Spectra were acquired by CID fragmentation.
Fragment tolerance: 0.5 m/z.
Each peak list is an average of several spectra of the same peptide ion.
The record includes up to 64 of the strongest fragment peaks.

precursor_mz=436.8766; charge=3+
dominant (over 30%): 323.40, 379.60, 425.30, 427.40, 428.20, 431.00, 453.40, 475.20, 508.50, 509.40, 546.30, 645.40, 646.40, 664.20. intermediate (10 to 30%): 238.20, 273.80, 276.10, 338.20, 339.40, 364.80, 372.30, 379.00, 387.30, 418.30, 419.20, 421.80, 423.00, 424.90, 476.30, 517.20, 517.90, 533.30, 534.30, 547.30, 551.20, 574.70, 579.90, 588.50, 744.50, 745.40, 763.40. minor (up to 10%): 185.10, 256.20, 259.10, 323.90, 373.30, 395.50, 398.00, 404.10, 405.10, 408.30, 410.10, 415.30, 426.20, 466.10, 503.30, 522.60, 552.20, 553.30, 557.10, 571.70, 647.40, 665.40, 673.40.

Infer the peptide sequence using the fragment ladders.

For precursor m/z 436.8766 and charge 3+: neutral mass 1307.608 Da.

y series (read from the C-terminus; start 19.018, water plus a proton):
y2 338.20: +319.18 = a mass that would fit R + Y
y3 475.20: +137.00 = H
y4 546.30: +71.10 = A
y5 645.40: +99.10 = V
How far from the last y ion to MH+? 663.22 = an unresolved gap

b fragments, read from the N-terminus, starting with one proton (1.007):
b2 276.10: +275.09 = a mass that would fit F + K/Q, or K/Q + M(+15.99)
b3 404.10: +128.00 = K/Q
b4 551.20: +147.10 = F
b5 664.20: +113.00 = L/I
b6 763.40: +99.20 = V

The steps fix <gap 275.09>(K/Q)FLVAH<gap 319.18>, where a mass stands for residues that they leave open. I and L are not distinguished.

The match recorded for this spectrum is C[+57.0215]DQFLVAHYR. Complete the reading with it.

The gap of 275.09 is C[+57.0215]D, calculated 275.058.
The gap of 319.18 is YR, calculated 319.164.
Peptide mass: 1307.608 Da (calculated).

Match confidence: high
Ions assigned:
| m/z | ion |
|---|---|
| 338.20 | y2 +YR |
| 475.20 | y3 +H |
| 546.30 | y4 +A |
| 273.80 | y4++ |
| 645.40 | y5 +V |
| 323.40 | y5++ |
| 379.60 | y6++ +L |
| 453.40 | y7++ +F |
| 517.20 | y8++ +Q |
| 276.10 | b2 +C[+57.0215]D |
| 404.10 | b3 +Q |
| 551.20 | b4 +F |
| 664.20 | b5 +L |
| 763.40 | b6 +V |
| 431.00 | parent-H2O+++ |
| 476.30 | y3 13C |
| 547.30 | y4 13C |
| 552.20 | b4 13C |